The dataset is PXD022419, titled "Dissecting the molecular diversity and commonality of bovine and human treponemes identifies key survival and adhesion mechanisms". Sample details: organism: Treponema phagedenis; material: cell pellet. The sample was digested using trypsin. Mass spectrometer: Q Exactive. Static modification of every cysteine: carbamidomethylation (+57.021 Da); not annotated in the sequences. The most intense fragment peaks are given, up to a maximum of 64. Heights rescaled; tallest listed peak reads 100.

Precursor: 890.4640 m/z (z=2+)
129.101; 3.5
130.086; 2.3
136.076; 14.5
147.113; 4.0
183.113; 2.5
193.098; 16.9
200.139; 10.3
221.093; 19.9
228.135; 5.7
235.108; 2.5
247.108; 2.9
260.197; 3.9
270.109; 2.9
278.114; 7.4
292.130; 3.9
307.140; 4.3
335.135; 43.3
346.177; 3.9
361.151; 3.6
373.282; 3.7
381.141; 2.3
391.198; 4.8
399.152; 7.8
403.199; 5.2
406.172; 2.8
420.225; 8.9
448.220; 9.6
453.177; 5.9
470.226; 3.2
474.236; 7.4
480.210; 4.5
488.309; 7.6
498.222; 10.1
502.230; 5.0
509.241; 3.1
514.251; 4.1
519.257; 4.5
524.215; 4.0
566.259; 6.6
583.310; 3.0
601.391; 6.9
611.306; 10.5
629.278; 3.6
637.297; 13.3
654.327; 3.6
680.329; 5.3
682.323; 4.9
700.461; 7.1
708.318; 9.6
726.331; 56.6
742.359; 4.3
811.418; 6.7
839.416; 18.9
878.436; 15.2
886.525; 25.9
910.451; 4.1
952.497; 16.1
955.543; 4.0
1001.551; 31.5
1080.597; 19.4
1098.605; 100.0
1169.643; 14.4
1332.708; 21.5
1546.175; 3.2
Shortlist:
#1 GYNIYAPN[Deamidated]GEVLDIIK [99%]
Formula: C82H126N18O26
Monoisotopic mass: 1778.9091 Da
Precursor error: +2.5 ppm
Explained intensity: 65%
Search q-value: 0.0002
Measured neutral mass: 1778.913 Da
Order not fixed by the main ion series: G1-Y2, G9-E10
Peaks accounted for:
y1-18: 129.101
y1-17: 130.086
Y immonium: 136.076
y1: 147.113
a2: 193.098
internal-NI-28: 200.139
b2: 221.093
internal-NI: 228.135
internal-YA: 235.108
y2: 260.197
internal-PN[Deamidated]G: 270.109
internal-YN: 278.114
a3: 307.140
b3: 335.135
y3: 373.282
internal-YNI: 391.198
internal-PN[Deamidated]GE: 399.152
a4: 420.225
b4: 448.220
y4: 488.309
internal-PN[Deamidated]GEV: 498.222
y5: 601.391
internal-PN[Deamidated]GEVL: 611.306
a6: 654.327
b6: 682.323
y6: 700.461
y8: 886.525
y9: 1001.551
y10-18: 1080.597
y10: 1098.605
y11: 1169.643
y12: 1332.708